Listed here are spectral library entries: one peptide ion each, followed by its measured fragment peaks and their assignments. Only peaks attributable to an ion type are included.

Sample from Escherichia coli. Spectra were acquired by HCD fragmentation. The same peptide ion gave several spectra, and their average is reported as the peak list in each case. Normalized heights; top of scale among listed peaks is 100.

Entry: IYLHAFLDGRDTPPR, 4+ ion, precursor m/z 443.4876
    136.076=56 (imm. Y)
    175.120=19 (y1+)
    181.110=7 (int. HA-CO)
    191.119=5 (int. AF-CO)
    201.124=15 (int. LD-CO)
    209.105=19 (int. HA)
    219.114=4 (int. AF)
    223.156=7 (int. LH-CO)
    229.119=3 (int. LD)
    249.161=33 (a2+)
    251.151=20 (int. LH)
    272.173=4 (y2+)
    277.156=5 (b2+)
    322.189=7 (int. LHA)
    352.200=3 (y3-NH3+)
    369.227=10 (y3+)
    399.716=100 (y7++)
    414.215=17 (int. YLH)
    457.229=13 (y8++)
    461.239=62 (y12+++)
    470.275=31 (y4+)
    485.252=5 (int. YLHA)
    498.935=7 (y13+++)
    513.773=13 (y9++)
    553.291=8 (y14+++)
    587.305=36 (y10++)
    622.825=85 (y11++)
    682.845=3 (y12-NH3++)
    691.355=36 (y12++)
    896.425=4 (y8-NH3+)
Assignment confidence: 99%

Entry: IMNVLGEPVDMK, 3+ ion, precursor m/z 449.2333
    102.055=63 (imm. E)
    104.053=23 (imm. M)
    129.102=100 (y1-H2O+)
    130.086=26 (y1-NH3+)
    147.113=48 (y1+)
    217.137=25 (a2+)
    245.132=25 (b2+)
    278.153=57 (y2+)
    295.154=22 (y5++)
    312.155=68 (int. PVD)
    327.203=8 (int. NVL)
    345.159=16 (int. MNV)
    359.174=59 (b3+)
    393.180=31 (y3+)
    430.249=19 (a4+)
    443.195=9 (int. PVDM)
    458.244=23 (b4+)
    492.249=15 (y4+)
    589.302=67 (y5+)
    775.364=21 (y7+)
Assignment confidence: 99%

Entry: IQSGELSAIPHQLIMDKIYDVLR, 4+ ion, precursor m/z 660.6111
    185.128=9 (int. AI)
    187.071=30 (int. GE)
    201.123=12 (int. LS)
    207.124=12 (int. PH-CO)
    214.155=9 (a2+)
    215.139=15 (int. EL-CO)
    216.098=7 (int. QS)
    225.123=27 (b2-NH3+)
    235.119=66 (int. PH)
    242.150=49 (b2+)
    243.133=10 (int. EL)
    244.129=7 (int. DK)
    256.092=6 (int. SGE-H2O)
    266.124=11 (int. HQ)
    274.103=51 (int. SGE)
    288.203=6 (y2+)
    300.155=10 (int. GEL)
    312.155=6 (b3-NH3+)
    329.182=7 (b3+)
    363.177=27 (int. PHQ)
    369.176=5 (b4-NH3+)
    387.271=38 (y3+)
    498.219=6 (b5-NH3+)
    502.298=15 (y4+)
    580.987=16 (y14+++)
    665.361=56 (y5+)
    720.386=6 (int. PHQLIM)
    745.410=9 (y12-NH3++)
    753.918=10 (y12++)
    768.386=7 (b8-H2O+)
    778.445=31 (y6+)
    822.450=21 (y13++)
    862.465=11 (y14-NH3++)
    870.976=100 (y14++)
    906.541=27 (y7+)
    927.519=14 (y15++)
    963.037=13 (y16++)
    963.529=19 (y16++ isotope)
    1006.554=34 (y17++)
    1021.566=19 (y8+)
    1063.094=11 (y18++)
    1152.607=31 (y9+)
    1265.692=22 (y10+)
    1378.775=22 (y11+)
    1506.831=15 (y12+)
    1740.940=8 (y14+)
Assignment confidence: 99%

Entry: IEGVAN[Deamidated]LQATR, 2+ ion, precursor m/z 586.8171
    84.045=4 (imm. E-H2O)
    86.097=100 (imm. L/I)
    101.071=4 (imm. Q)
    102.055=5 (imm. E)
    129.102=16 (int. GV-CO)
    143.118=3 (int. VA-CO)
    157.096=5 (int. GV)
    171.113=4 (int. VA)
    175.119=11 (y1+)
    214.154=15 (int. LQ-CO)
    215.139=39 (a2+)
    225.122=2 (b2-H2O+)
    228.134=2 (int. GVA)
    229.119=2 (int. N[Deamidated]L)
    242.150=21 (int. LQ)
    243.133=25 (b2+)
    276.167=3 (y2+)
    300.155=25 (b3+)
    347.204=3 (y3+)
    371.229=7 (a4+)
    399.222=1 (b4+)
    458.235=1 (y4-NH3+)
    475.261=6 (y4+)
    703.373=14 (y6+)
    774.409=24 (y7+)
    873.479=3 (y8+)
    930.501=24 (y9+)
    1059.546=5 (y10+)
Assignment confidence: 99%

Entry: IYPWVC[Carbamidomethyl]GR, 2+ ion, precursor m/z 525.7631
    86.097=100 (imm. L/I)
    136.076=72 (imm. Y)
    159.092=5 (imm. W)
    175.119=12 (y1+)
    232.141=3 (y2+)
    249.160=59 (a2+)
    256.145=25 (int. PW-CO)
    277.155=11 (b2+)
    284.139=29 (int. PW)
    383.208=5 (int. PWV)
    387.690=81 (y6++)
    392.171=15 (y3+)
    469.223=5 (y7++)
    491.240=56 (y4+)
    677.319=46 (y5+)
    757.344=4 (y6-NH3+)
    774.372=87 (y6+)
Assignment confidence: 99%

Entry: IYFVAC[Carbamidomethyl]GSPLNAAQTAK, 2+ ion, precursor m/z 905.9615
    120.081=33 (imm. F)
    129.102=11 (y1-H2O+)
    130.086=4 (y1-NH3+)
    133.043=5 (imm. C(cam))
    136.076=29 (imm. Y)
    147.113=9 (y1+)
    171.113=3 (int. VA)
    183.149=3 (int. PL-CO)
    211.144=3 (int. PL)
    218.150=6 (y2+)
    219.149=22 (int. FV-CO)
    232.075=7 (int. AC[Carbamidomethyl])
    247.144=15 (int. FV)
    249.160=51 (a2+)
    277.154=100 (b2+)
    283.144=9 (int. YF-CO)
    305.091=4 (int. C[Carbamidomethyl]GS)
    311.138=18 (int. YF)
    318.181=10 (int. FVA)
    319.198=11 (y3+)
    325.187=6 (int. PLN)
    331.143=3 (int. VAC[Carbamidomethyl])
    396.224=4 (a3+)
    410.207=15 (int. YFV)
    424.223=54 (b3+)
    429.246=5 (y4-H2O+)
    430.231=5 (y4-NH3+)
    447.256=12 (y4+)
    467.264=6 (int. PLNAA)
    481.244=12 (int. YFVA)
    495.301=5 (a4+)
    518.293=15 (y5+)
    523.291=5 (b4+)
    589.332=12 (y6+)
    595.321=6 (int. PLNAAQ)
    703.373=13 (y7+)
    896.484=4 (y9-NH3+)
    913.509=57 (y9+)
    1000.548=13 (y10+)
    1039.550=4 (y11-H2O+)
    1057.562=37 (y11+)
    1199.582=5 (y12-H2O+)
    1200.572=7 (y12-NH3+)
    1217.592=34 (y12+)
    1270.627=4 (y13-H2O+)
    1271.611=5 (y13-NH3+)
    1288.632=40 (y13+)
    1387.702=10 (y14+)
    1534.768=4 (y15+)
Assignment confidence: 99%